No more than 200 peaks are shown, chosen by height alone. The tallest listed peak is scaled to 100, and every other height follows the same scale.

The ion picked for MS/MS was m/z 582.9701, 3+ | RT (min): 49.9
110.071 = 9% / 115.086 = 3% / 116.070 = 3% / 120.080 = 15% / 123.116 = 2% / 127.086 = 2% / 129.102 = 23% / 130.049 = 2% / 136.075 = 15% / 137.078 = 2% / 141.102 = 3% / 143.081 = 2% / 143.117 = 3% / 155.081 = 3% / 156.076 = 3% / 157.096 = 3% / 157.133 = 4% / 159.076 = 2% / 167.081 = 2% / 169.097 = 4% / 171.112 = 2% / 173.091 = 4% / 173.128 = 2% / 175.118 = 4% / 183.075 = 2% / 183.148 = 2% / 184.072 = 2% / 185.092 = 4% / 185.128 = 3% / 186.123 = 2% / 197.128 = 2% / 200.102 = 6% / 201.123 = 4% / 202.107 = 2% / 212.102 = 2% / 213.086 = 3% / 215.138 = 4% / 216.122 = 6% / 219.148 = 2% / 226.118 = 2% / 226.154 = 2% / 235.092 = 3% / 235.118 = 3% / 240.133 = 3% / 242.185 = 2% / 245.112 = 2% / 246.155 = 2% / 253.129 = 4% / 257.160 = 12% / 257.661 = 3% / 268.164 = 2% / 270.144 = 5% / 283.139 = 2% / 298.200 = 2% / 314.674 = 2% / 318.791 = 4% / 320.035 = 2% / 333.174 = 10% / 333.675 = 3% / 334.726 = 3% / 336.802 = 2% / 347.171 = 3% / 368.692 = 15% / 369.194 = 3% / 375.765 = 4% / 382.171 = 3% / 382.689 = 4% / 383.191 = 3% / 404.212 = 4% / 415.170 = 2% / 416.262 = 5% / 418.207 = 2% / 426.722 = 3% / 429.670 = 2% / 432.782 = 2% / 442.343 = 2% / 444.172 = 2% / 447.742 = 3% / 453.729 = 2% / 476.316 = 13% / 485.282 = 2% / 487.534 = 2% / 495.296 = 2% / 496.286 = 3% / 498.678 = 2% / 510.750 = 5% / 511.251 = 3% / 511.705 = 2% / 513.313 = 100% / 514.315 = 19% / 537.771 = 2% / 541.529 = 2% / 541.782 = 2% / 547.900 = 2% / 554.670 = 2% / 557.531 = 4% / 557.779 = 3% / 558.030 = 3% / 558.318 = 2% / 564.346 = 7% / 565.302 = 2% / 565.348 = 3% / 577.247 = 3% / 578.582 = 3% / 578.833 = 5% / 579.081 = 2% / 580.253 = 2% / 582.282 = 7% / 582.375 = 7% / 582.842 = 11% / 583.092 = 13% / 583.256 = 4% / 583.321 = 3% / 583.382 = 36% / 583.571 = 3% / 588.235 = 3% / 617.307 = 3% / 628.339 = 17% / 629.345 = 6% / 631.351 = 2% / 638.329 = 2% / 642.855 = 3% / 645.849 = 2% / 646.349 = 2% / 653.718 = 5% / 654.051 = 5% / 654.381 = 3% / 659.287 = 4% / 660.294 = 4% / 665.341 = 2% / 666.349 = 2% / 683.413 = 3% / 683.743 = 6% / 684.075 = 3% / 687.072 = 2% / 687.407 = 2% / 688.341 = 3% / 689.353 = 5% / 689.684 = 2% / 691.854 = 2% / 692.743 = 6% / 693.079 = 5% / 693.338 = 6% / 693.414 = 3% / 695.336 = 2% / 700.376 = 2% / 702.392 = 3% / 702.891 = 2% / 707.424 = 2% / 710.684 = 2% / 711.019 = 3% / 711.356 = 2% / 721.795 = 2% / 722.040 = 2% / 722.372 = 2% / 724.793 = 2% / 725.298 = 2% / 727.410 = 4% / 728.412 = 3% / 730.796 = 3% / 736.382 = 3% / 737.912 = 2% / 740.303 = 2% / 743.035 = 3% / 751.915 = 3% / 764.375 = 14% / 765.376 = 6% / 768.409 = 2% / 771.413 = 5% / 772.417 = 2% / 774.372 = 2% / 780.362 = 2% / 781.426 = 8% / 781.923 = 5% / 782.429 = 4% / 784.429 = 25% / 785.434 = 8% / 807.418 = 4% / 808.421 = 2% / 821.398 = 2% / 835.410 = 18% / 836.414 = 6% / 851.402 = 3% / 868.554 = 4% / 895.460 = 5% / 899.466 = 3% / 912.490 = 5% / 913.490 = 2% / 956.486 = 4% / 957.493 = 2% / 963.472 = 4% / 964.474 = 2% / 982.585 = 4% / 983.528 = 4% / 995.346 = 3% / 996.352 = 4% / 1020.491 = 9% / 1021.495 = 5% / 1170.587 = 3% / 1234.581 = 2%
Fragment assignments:
175.118 → y1 +R
246.155 → y2 +A
416.262 → y4 +GL
513.313 → y5 +P
257.160 → y5++
628.339 → y6 +D
314.674 → y6++
727.410 → y7 +V
784.429 → y8 +G
912.490 → y9 +Q
983.528 → y10 +A
580.253 → b4
693.338 → b5 +L
347.171 → b5++
764.375 → b6 +A
382.689 → b6++
835.410 → b7 +A
418.207 → b7++
963.472 → b8 +Q
1020.491 → b9 +G
510.750 → b9++
1234.581 → b11 +VD
496.286 → y5-NH3
895.460 → y9-NH3
447.742 → y9-H2O++
700.376 → b6-CH4SO
771.413 → b7-CH4SO
899.466 → b8-CH4SO
956.486 → b9-CH4SO
1170.587 → b11-CH4SO
665.341 → a5
736.382 → a6
807.418 → a7
115.086 → internal AA-CO
127.086 → internal PG-CO
129.102 → internal GV-CO
143.081 → internal AA
143.117 → internal GL-CO
155.081 → internal PG
157.096 → internal GV
157.133 → internal LA-CO
171.112 → internal GL
185.092 → internal DP-CO
185.128 → internal LA
200.102 → internal AQ
213.086 → internal DP
268.164 → internal PGL
383.191 → internal DPGL
120.080 → imm F
257.661 → y5++ isotope
511.251 → b9++ isotope
514.315 → y5 isotope
629.345 → y6 isotope
666.349 → a5 isotope
728.412 → y7 isotope
765.376 → b6 isotope
772.417 → b7-CH4SO isotope
785.434 → y8 isotope
808.421 → a7 isotope
836.414 → b7 isotope
913.490 → y9 isotope
957.493 → b9-CH4SO isotope
964.474 → b8 isotope
1021.495 → b9 isotope
Assignment: FERM[Oxidation]LAAQGVDPGLAR
Confidence: 99%
Next best: none close
Error: +0.1 ppm | Backbone bonds with an ion: 11 of 15 | Protein match: Thymidine phosphorylase (TYMP, P19971) | Position in protein: 343-358 | Neutral mass: 1745.888 Da

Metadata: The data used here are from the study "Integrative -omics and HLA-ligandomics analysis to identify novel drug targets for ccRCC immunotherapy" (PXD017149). Organism: Homo sapiens. Conditions of this sample: material: tumor tissue; clinical group: clear cell renal cell carcinoma; extract: HLA class II peptides (Tü39 and L243 immunoprecipitation). Undigested sample; no protease applied. Instrument: LTQ Orbitrap; fragmentation: HCD.